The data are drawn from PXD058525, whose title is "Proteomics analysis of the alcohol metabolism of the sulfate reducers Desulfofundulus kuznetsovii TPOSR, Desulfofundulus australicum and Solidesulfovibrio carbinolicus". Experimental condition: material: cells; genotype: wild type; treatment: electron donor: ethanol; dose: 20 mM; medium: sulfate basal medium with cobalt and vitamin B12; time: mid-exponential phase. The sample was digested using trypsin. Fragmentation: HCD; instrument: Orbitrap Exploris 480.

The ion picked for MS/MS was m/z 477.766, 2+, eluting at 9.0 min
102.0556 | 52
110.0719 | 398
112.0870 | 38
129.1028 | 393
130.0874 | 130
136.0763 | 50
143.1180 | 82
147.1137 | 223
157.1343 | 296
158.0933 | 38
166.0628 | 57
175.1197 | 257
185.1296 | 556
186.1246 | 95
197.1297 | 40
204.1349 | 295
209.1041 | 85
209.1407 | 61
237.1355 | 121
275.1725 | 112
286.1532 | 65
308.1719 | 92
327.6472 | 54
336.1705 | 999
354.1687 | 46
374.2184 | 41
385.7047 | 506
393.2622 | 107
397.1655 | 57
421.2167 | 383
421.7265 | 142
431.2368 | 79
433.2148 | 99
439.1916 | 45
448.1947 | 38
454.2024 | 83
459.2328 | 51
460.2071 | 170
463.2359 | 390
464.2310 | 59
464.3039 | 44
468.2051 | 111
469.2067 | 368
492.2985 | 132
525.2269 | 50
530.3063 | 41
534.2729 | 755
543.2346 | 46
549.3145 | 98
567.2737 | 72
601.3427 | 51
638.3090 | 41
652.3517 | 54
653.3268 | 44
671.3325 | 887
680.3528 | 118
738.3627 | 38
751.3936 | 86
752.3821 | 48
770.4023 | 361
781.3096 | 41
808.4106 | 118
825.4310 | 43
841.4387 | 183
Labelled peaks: 147.1137 y1 +K, 204.1349 y2 +G, 275.1725 y3 +A, 463.2359 y5 +GM, 534.2729 y6 +A, 671.3325 y7 +H, 336.1705 y7^2, 770.4023 y8 +V, 385.7047 y8^2, 841.4387 y9 +A, 185.1296 b2 +LA, 492.2985 b5 +VHA, 549.3145 b6 +G, 680.3528 b7 +M, 751.3936 b8 +A, 808.4106 b9 +G, 129.1028 y1-H2O, 130.0874 y1-NH3, 186.1246 y2-H2O, 157.1343 a2, 464.3039 a5, 209.1041 int(HA), 209.1407 int(VH-CO), 237.1355 int(VH), 308.1719 int(AVH), 397.1655 int(HAGM), 110.0719 immonium H
Candidate peptides:
1. LAVHAGMAGK | almost certain, 99%
Explained intensity: 71%
Cleavages seen: 9 of 9
Protein: Diphosphate--fructose-6-phosphate 1-phosphotransferase (C3Y92_03630, A0A4P6HGY6)
Order not fixed by the main ion series: none